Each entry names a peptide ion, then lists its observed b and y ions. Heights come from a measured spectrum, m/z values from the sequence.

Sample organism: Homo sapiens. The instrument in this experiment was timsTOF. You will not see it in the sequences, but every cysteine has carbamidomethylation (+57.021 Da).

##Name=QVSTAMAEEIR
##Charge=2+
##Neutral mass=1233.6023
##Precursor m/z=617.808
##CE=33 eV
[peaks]
417.246 / 94 y3
487.251 / 45 b5
546.288 / 35 y4
617.325 / 49 y5
618.292 / 77 b6
748.366 / 84 y6
819.403 / 100 y7
920.451 / 82 y8
1007.483 / 66 y9
1106.551 / 23 y10

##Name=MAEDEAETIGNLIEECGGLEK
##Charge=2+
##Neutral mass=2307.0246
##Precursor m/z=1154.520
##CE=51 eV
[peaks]
447.154 / 100 b4
503.282 / 16 y5
576.197 / 69 b5
647.234 / 39 b6
663.313 / 53 y6
776.277 / 57 b7
877.324 / 59 b8
921.398 / 88 y8
1034.482 / 68 y9
1047.430 / 32 b10
1147.566 / 36 y10
1274.557 / 35 b12
1318.631 / 49 y12
1431.715 / 31 y13
1532.762 / 41 y14

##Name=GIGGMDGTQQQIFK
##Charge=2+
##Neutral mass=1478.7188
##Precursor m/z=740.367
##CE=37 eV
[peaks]
285.156 / 40 b4
294.181 / 96 y2
407.265 / 74 y3
535.324 / 81 y4
689.292 / 66 b8
791.441 / 28 y6
817.351 / 52 b9
892.489 / 49 y7
945.409 / 33 b10
1064.537 / 100 y9
1195.578 / 60 y10
1252.599 / 75 y11
1309.620 / 75 y12

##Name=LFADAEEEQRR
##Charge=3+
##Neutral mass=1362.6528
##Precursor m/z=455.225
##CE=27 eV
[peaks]
294.664 / 99 y4^2
332.197 / 45 b3
359.186 / 62 y5^2
459.225 / 49 y7^2
516.739 / 93 y8^2
552.257 / 98 y9^2
625.792 / 68 y10^2
717.364 / 20 y5
846.406 / 41 y6
917.444 / 100 y7

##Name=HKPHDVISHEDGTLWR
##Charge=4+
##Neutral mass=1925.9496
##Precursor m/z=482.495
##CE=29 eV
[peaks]
308.154 / 35 b5^2
357.688 / 100 b6^2
361.198 / 36 y2
363.214 / 46 b3
457.746 / 51 b8^2
474.282 / 74 y3
507.244 / 35 y8^2
550.760 / 28 y9^2
575.330 / 25 y4
607.302 / 45 y10^2
632.352 / 54 y5
656.836 / 33 y11^2
714.349 / 43 y12^2
714.368 / 28 b6
747.378 / 29 y6
876.421 / 20 y7
914.484 / 18 b8
1100.512 / 24 y9
1427.691 / 20 y12

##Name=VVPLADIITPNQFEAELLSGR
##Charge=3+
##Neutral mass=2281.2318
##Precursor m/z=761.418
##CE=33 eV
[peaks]
296.197 / 72 b3
319.172 / 100 y3
409.281 / 65 b4
432.257 / 65 y4
511.269 / 53 y9^2
545.341 / 83 y5
575.299 / 55 y10^2
674.383 / 55 y6
680.846 / 87 y12^2
708.429 / 48 b7
731.370 / 74 y13^2
745.420 / 85 y7
821.513 / 70 b8
844.454 / 41 y15^2
874.463 / 84 y8
922.561 / 9 b9
1021.531 / 10 y9
1042.555 / 62 y19^2
1133.656 / 45 b11
1261.715 / 25 b12

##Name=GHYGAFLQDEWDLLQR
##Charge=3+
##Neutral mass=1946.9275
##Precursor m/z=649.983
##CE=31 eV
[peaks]
486.210 / 27 b5
529.346 / 84 y4
633.278 / 47 b6
644.373 / 37 y5
746.362 / 100 b7
830.452 / 50 y6
874.421 / 81 b8
1074.521 / 28 y8

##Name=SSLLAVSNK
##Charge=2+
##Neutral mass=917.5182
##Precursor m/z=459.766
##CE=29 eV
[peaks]
288.155 / 55 b3
348.188 / 100 y3
447.256 / 51 y4
518.293 / 66 y5
571.345 / 48 b6
631.377 / 59 y6
744.461 / 44 y7

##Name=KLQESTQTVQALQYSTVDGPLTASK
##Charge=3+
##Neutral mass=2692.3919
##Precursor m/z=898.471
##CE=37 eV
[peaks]
406.230 / 65 y4
572.304 / 52 b10^2
616.366 / 55 y6
673.388 / 56 y7
788.415 / 61 y8
809.925 / 76 b14^2
853.441 / 98 b15^2
903.965 / 100 b16^2
953.499 / 71 b17^2
988.531 / 40 y10
1011.013 / 62 b18^2
1015.542 / 21 b9
1039.524 / 50 b19^2
1075.563 / 17 y11
1098.063 / 72 y21^2
1143.600 / 40 b10
1144.592 / 45 b21^2
1238.626 / 24 y12
1479.769 / 8 y14

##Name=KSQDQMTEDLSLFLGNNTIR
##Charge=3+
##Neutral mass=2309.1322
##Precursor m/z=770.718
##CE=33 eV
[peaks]
503.294 / 8 y4
524.301 / 55 y9^2
532.222 / 89 b9^2
588.764 / 60 b10^2
617.337 / 77 y5
632.280 / 69 b11^2
674.358 / 94 y6
688.822 / 83 b12^2
718.319 / 47 b6
762.356 / 97 b13^2
787.442 / 50 y7
819.367 / 53 b7
934.510 / 43 y8
1047.595 / 66 y9
1063.436 / 45 b9
1091.526 / 100 y19^2
1176.520 / 24 b10
1376.636 / 34 b12

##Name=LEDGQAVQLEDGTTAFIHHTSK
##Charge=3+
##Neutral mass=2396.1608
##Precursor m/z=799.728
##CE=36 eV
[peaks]
358.161 / 54 b3
415.182 / 71 b4
472.251 / 30 y4
543.241 / 40 b5
609.310 / 50 y5
614.278 / 58 b6
713.346 / 45 b7
722.347 / 62 y13^2
722.394 / 30 y6
778.889 / 39 y14^2
841.405 / 47 b8
842.918 / 47 y15^2
869.463 / 39 y7
892.452 / 100 y16^2
927.971 / 60 y17^2
940.500 / 62 y8
992.000 / 71 y18^2
1020.511 / 82 y19^2
1078.024 / 53 y20^2
1199.617 / 7 y11

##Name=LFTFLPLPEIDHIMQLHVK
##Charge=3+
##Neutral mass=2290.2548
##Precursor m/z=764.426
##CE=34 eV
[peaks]
261.160 / 55 b2
362.207 / 30 b3
383.240 / 44 y3
509.276 / 29 b4
622.360 / 48 b5
624.383 / 31 y5
719.413 / 28 b6
730.390 / 65 y12^2
755.423 / 19 y6
786.932 / 22 y13^2
832.497 / 25 b7
835.458 / 100 y14^2
868.507 / 10 y7
892.000 / 37 y15^2
965.535 / 37 y16^2
1016.058 / 55 y17^2
1120.593 / 18 y9

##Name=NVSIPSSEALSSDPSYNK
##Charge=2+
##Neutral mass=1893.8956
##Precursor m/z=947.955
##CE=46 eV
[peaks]
301.151 / 85 b3
424.219 / 62 y3
608.304 / 100 y5
723.331 / 53 y6
810.363 / 80 y7
897.395 / 66 y8
1010.479 / 28 y9
1081.516 / 70 y10
1210.559 / 47 y11
1481.675 / 28 y14
1594.760 / 29 y15

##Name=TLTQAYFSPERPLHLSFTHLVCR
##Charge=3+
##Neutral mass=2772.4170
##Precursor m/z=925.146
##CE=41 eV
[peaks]
316.187 / 77 b3
444.245 / 61 b4
515.282 / 78 b5
684.361 / 62 y5
912.446 / 50 b8
921.481 / 75 b16^2
931.496 / 89 y15^2
975.012 / 57 y16^2
1019.509 / 46 y8
1048.547 / 100 y17^2
1130.078 / 60 y18^2
1165.597 / 53 y19^2
1280.150 / 88 y21^2